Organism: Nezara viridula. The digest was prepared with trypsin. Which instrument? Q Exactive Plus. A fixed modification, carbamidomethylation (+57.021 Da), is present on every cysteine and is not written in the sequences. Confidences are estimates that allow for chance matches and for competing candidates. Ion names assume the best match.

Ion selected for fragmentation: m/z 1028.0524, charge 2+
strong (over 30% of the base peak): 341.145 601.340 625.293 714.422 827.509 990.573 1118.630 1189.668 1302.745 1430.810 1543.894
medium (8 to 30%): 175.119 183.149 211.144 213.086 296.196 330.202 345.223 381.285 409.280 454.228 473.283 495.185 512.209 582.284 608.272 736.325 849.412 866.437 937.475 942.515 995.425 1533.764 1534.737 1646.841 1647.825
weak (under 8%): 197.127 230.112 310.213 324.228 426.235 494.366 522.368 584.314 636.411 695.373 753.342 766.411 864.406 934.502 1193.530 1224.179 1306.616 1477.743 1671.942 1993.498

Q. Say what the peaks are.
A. 175.119 (y1 +R), 345.223 (y3 +AV), 473.283 (y4 +Q), 601.340 (y5 +Q), 714.422 (y6 +L), 827.509 (y7 +L), 990.573 (y8 +Y), 1118.630 (y9 +Q), 1189.668 (y10 +A), 1302.745 (y11 +L), 1430.810 (y12 +Q), 1543.894 (y13 +I), 1671.942 (y14 +Q), 942.515 (y16^2 +PD), 512.209 (b5), 625.293 (b6 +I), 866.437 (b8 +QL), 937.475 (b9 +A), 584.314 (y5-NH3), 495.185 (b5-NH3), 608.272 (b6-NH3), 736.325 (b7-NH3), 849.412 (b8-NH3), 213.086 (int PD), 341.145 (int PDQ), 454.228 (int PDQI), 582.284 (int PDQIQ), 695.373 (int PDQIQL)

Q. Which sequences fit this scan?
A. GNPDQIQLAQYLLQQAVR
Certainty: 99%
Likely interfering peptide: LPVVIGGLLDVDCSEDIIK/2 at m/z 1028.05, with 211.144 (b2), 310.213 (b3), 409.280 (b4), 636.411 (b7), 1193.530 (y10), 1306.616 (y11)